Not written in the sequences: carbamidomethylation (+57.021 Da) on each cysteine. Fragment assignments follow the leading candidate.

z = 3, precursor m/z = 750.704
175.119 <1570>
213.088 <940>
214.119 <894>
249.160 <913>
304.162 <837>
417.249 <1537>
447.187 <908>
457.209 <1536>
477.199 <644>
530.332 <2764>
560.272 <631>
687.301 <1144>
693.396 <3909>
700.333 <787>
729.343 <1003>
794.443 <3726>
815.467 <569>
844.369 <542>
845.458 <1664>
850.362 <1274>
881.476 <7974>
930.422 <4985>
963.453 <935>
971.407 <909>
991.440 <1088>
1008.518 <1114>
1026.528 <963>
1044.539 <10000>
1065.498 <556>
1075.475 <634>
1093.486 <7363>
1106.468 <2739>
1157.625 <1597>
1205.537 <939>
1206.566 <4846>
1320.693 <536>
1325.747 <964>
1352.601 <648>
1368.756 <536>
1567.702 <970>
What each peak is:
ion	m/z
y1	175.119
y2	304.162
y3	417.249
y4	530.332
y5	693.396
y6	794.443
y7	881.476
y8	1044.539
y9	1157.625
y10	1320.693
b6	700.333
b8	930.422
b9	1093.486
b10	1206.566
y8-H2O	1026.528
b9-H2O	1075.475
b11-NH3	1352.601
a9	1065.498
internal DP	213.088
internal DPPF	457.209
internal PPFDTE	687.301
Possible sequences: {"KDPPFDTEYIYSTYILER": 0.99}
Mods: none | Elemental formula: C105H152N22O33 | Backbone bonds with an ion: 11 of 17 | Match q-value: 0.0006 | Organism: Enterobacter cloacae | Order taken from the database: K1-D6, T7-E8

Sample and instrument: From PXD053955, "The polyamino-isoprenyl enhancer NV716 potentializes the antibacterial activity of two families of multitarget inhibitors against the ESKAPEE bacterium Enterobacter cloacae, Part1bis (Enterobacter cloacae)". The sample under study is from Enterobacter cloacae. Conditions of this sample: strain: ATCC 23355; material: cell lysate; extract: streptavidin enrichment of click-labelled proteins. Proteins were proteolysed with trypsin. The instrument was Q Exactive Plus. Multiply charged fragments may be listed at their singly charged m/z, since the data were charge-deconvoluted.